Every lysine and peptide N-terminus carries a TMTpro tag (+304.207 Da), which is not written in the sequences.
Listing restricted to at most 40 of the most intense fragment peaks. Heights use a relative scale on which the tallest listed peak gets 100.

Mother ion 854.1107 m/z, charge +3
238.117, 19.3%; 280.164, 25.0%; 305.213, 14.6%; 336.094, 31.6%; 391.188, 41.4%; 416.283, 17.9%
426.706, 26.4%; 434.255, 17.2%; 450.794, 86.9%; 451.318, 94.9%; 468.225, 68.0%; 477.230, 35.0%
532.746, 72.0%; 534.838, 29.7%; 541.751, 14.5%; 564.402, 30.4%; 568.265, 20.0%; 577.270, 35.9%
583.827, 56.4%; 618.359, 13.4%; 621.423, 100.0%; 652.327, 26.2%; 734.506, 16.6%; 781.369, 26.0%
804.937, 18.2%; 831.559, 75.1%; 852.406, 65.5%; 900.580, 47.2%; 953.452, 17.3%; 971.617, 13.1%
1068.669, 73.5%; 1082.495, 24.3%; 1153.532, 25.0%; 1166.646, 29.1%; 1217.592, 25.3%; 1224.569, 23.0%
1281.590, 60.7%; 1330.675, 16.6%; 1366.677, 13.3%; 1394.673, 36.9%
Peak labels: 451.318 (y1), 564.402 (y2), 621.423 (y3), 734.506 (y4), 831.559 (y5), 416.283 (y5^2), 1166.646 (y8), 583.827 (y8^2), 434.255 (b1), 652.327 (b3), 781.369 (b4), 852.406 (b5), 953.452 (b6), 1082.495 (b7), 1153.532 (b8), 1224.569 (b9), 1281.590 (b10), 1394.673 (b11), 900.580 (y6-H3PO4), 450.794 (y6-H3PO4^2), 971.617 (y7-H3PO4), 1068.669 (y8-H3PO4), 534.838 (y8-H3PO4^2), 1217.592 (b10-CH4SO), 1330.675 (b11-CH4SO), 1366.677 (a11), 336.094 (int. PAS[+79.9663]), 305.213 (tag ion)
Proposed sequence: EAM[+15.9949]EATEAAGLPAS[+79.9663]PLGLK 0.99
Calculated mass: 2559.3153 Da
Explained intensity: 74%
Cleavages seen: 15 of 18
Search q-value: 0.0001
Residues whose order the peaks leave open: A2-M3, P12-S14

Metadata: Sample conditions: fraction: 1. Digestion of the proteins employed trypsin. Fragmented by HCD.